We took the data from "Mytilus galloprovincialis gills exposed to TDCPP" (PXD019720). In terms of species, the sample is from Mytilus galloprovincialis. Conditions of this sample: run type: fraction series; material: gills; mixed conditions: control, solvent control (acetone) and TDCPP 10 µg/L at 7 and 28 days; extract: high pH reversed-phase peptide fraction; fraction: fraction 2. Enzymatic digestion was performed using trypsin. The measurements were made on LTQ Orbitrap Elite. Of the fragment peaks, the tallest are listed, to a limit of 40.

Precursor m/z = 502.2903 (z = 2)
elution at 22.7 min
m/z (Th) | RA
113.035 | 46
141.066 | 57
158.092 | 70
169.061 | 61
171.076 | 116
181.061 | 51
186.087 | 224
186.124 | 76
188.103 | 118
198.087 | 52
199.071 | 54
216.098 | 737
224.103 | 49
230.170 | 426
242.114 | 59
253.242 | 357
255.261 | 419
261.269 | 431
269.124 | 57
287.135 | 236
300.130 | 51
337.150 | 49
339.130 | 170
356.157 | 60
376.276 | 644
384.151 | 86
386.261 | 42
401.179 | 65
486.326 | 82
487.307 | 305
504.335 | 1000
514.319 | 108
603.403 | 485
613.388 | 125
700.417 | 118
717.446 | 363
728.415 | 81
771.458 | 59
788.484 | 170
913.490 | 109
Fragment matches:
376.28,y1 +K[TMT6plex]
504.34,y2 +Q
603.40,y3 +V
717.45,y4 +N
788.48,y5 +A
216.10,b2 +TN
287.14,b3 +A
401.18,b4 +N
486.33,y2-H2O
487.31,y2-NH3
700.42,y4-NH3
771.46,y5-NH3
198.09,b2-H2O
199.07,b2-NH3
269.12,b3-H2O
384.15,b4-NH3
188.10,a2
158.09,internal NA-CO
186.09,internal NA
300.13,internal NAN
230.17,cleaved tag
Candidates, best first: {"TNANVQK[TMT6plex]": "99%"}
Molecular formula: C39[13C]4H75N12[15N]O14; Theoretical neutral mass: 1002.5661 Da; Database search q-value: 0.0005; Residues the ladder does not order: T1-N2